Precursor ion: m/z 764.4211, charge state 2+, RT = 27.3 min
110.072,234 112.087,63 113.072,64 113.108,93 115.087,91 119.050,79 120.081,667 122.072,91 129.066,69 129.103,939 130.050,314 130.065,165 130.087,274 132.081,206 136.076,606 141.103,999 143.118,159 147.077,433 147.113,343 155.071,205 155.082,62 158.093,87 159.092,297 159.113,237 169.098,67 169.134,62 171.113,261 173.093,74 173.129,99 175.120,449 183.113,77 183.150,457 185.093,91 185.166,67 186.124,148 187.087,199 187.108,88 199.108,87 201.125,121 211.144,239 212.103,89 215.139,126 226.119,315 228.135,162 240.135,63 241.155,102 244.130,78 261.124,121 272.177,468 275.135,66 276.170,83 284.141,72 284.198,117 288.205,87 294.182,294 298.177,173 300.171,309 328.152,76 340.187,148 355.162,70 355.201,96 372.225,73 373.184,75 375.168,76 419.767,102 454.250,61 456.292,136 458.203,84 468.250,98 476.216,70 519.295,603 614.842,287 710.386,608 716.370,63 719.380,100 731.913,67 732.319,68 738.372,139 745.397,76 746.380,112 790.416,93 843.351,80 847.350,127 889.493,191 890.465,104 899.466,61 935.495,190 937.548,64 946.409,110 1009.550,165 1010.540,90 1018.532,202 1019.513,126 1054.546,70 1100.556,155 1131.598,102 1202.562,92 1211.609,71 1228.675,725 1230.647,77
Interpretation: LWPIEVRDPQFK - 99%
Mods: none | Theoretical neutral mass: 1526.8245 Da | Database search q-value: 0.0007 | Species: Nitrospira moscoviensis
Explained peaks: 147.113 -> y1 +K; 294.182 -> y2 +F; 519.295 -> y4 +PQ; 790.416 -> y6 +RD; 889.493 -> y7 +V; 1018.532 -> y8 +E; 1228.675 -> y10 +PI; 614.842 -> y10++; 300.171 -> b2 +LW; 1009.550 -> b8; 129.103 -> y1-H2O; 130.087 -> y1-NH3; 276.170 -> y2-H2O; 272.177 -> a2; 340.187 -> PIE internal; 710.386 -> PIEVRD internal; 112.087 -> Imm-R-NH3; 120.081 -> Imm-F; 159.092 -> Imm-W

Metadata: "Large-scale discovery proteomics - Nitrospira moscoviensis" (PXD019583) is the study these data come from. The sample comes from Nitrospira moscoviensis. Experimental condition: strain: M-1; genome: NZ_CP011801.1; material: cells; medium: NOB mineral salts medium with nitrite; setting: membrane bioreactor, steady state; extract: membrane protein fraction (DDM solubilised). The sample was digested using trypsin. Acquisition was done on Q Exactive.